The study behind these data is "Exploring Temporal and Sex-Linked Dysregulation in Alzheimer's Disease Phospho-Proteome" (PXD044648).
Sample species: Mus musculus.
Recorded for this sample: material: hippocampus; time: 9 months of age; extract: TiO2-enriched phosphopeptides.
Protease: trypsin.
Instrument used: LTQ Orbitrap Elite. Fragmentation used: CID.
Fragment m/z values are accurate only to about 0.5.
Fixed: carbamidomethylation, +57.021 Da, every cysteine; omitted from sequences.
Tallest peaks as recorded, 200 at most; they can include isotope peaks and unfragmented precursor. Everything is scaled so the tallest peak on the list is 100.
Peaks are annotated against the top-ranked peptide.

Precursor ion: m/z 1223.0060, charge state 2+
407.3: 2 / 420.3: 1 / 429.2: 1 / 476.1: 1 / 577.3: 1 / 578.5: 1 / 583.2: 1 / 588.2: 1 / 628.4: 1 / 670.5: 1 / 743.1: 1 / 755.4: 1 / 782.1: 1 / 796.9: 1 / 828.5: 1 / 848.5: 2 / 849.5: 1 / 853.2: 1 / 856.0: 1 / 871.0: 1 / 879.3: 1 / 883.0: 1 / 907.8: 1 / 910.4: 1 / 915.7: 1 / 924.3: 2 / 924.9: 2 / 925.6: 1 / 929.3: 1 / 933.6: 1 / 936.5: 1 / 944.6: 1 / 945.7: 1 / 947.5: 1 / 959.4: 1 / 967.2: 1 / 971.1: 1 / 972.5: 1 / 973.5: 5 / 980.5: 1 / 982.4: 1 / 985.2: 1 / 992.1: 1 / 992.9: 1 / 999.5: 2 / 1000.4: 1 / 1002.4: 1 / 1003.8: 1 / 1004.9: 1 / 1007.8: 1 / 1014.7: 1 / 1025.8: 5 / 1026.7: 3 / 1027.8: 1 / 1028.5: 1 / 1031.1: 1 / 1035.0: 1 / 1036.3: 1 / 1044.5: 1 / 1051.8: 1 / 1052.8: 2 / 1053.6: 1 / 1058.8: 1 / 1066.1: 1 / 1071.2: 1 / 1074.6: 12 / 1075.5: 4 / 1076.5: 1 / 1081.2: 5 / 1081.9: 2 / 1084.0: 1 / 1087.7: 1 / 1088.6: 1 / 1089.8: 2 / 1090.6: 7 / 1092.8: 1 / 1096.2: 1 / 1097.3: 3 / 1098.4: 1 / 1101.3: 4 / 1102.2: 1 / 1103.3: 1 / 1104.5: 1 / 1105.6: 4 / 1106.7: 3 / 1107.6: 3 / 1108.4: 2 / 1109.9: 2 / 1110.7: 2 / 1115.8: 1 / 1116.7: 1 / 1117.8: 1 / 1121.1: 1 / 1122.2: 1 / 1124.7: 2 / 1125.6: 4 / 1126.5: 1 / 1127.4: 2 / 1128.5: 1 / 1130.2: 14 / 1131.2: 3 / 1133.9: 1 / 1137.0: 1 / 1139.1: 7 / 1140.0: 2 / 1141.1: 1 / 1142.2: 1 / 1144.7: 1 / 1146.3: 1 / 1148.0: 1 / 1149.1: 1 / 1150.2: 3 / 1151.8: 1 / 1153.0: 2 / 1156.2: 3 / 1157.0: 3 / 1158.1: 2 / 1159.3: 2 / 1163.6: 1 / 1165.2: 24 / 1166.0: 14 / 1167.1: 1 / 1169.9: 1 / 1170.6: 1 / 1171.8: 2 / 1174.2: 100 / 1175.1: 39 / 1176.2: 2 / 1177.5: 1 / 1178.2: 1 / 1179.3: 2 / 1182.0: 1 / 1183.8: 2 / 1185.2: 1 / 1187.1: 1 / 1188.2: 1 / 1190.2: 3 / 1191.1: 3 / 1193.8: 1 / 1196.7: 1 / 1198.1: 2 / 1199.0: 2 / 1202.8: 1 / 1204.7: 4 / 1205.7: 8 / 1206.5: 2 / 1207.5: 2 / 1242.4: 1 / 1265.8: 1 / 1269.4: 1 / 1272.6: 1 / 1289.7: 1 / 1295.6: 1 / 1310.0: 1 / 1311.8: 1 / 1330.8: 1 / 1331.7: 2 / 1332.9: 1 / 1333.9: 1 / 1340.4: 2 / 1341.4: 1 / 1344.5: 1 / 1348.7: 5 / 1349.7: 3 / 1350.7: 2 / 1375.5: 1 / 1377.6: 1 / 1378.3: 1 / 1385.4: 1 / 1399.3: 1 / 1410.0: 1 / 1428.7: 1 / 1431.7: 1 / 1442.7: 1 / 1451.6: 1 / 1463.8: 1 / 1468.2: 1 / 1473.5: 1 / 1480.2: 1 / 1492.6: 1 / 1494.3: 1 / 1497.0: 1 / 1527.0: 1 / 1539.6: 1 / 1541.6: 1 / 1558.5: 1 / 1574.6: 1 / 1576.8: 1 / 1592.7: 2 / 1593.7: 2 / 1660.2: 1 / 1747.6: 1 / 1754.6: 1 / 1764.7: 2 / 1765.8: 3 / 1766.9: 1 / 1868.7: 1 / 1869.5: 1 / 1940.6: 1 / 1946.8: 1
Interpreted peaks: 407.3 y3 | 1105.6 y9 | 1348.7 y11 | 1592.7 y13 | 1764.7 y15 | 973.5 y16²⁺ | 1074.6 y18²⁺ | 1097.3 b10 | 1130.2 y19-H2O²⁺ | 1127.4 b11-H3PO4 | 1174.2 p-H3PO4²⁺ | 1098.4 b10 iso1 | 1106.7 y9 iso1 | 1128.5 b11-H3PO4 iso1 | 1349.7 y11 iso1 | 1593.7 y13 iso1 | 1765.8 y15 iso1
Ranking:
- APESDT(ph)GDEDQDQERDAVFLK	good, 85%
- APES(ph)DTGDEDQDQERDAVFLK	speculative, 10%
The peaks do not settle the modification site.
Mods: phosphorylation on T6
Molecular formula: C97H150N27O45P
Calculated monoisotopic mass: 2444.0017 Da
Error: -1.7 ppm
Matched intensity: 35%
Bond coverage: 7 of 20
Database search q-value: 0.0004